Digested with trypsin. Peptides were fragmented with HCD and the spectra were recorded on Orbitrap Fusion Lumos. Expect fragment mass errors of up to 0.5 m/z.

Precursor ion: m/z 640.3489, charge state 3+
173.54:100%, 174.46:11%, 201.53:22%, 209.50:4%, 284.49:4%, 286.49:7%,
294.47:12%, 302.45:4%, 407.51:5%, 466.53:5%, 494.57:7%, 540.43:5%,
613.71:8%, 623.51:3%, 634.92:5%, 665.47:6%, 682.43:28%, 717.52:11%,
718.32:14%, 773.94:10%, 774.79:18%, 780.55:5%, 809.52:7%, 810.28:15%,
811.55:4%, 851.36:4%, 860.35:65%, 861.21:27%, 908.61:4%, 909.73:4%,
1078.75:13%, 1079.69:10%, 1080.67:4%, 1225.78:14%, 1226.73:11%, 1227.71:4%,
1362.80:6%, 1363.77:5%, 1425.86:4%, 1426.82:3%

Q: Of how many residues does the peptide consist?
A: The peptide is 17 residues long.

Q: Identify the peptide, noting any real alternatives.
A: TVTALAHFGLKDEELFK
Match confidence: near certain, 99%

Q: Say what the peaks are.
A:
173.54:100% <unknown>, 174.46:11% <unknown>, 201.53:22% <unknown>, 209.50:4% <unknown>, 284.49:4% <unknown>, 286.49:7% <unknown>,
294.47:12% <y2>, 302.45:4% <b3>, 407.51:5% <y3>, 466.53:5% <unknown>, 494.57:7% <unknown>, 540.43:5% <unknown>,
613.71:8% <y10^2>, 623.51:3% <unknown>, 634.92:5% <unknown>, 665.47:6% <y5>, 682.43:28% <unknown>, 717.52:11% <y12^2>,
718.32:14% <unknown>, 773.94:10% <y13^2>, 774.79:18% <unknown>, 780.55:5% <y6>, 809.52:7% <y14^2>, 810.28:15% <unknown>,
811.55:4% <unknown>, 851.36:4% <unknown>, 860.35:65% <y15^2>, 861.21:27% <unknown>, 908.61:4% <y7>, 909.73:4% <unknown>,
1078.75:13% <y9>, 1079.69:10% <y9 13C>, 1080.67:4% <unknown>, 1225.78:14% <y10>, 1226.73:11% <y10 13C>, 1227.71:4% <unknown>,
1362.80:6% <y11>, 1363.77:5% <y11 13C>, 1425.86:4% <unknown>, 1426.82:3% <unknown>

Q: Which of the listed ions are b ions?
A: b3.

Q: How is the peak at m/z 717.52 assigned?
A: The ion y12^2 gives the peak at m/z 717.52; it corresponds to the last 12 residues (AHFGLKDEELFK), charge 2+.